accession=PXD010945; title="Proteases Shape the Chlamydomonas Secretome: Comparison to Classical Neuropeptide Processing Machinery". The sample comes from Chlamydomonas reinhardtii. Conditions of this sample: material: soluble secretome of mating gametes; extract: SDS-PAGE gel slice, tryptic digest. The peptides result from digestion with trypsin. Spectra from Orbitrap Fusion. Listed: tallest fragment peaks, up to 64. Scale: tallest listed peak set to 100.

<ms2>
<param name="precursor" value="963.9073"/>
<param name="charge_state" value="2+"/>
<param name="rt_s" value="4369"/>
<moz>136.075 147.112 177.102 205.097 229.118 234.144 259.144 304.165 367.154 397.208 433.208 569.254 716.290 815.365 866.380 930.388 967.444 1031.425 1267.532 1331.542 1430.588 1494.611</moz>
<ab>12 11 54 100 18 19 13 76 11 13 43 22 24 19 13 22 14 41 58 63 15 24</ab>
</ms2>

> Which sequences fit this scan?
GFVEYGDQTDVM(+15.99)GDYSK
Reliability: 0.99

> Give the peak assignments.
136.08 immonium Y
147.11 y1
177.10 a2
205.10 b2
229.12 int. VE
234.14 y2
304.17 b3
397.21 y3
433.21 b4
569.25 y5
716.29 y6
815.37 y7
930.39 y8
1031.43 y9
1331.54 y12
1494.61 y13

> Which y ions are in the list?
y1, y2, y3, y5, y6, y7, y8, y9, y12 and y13.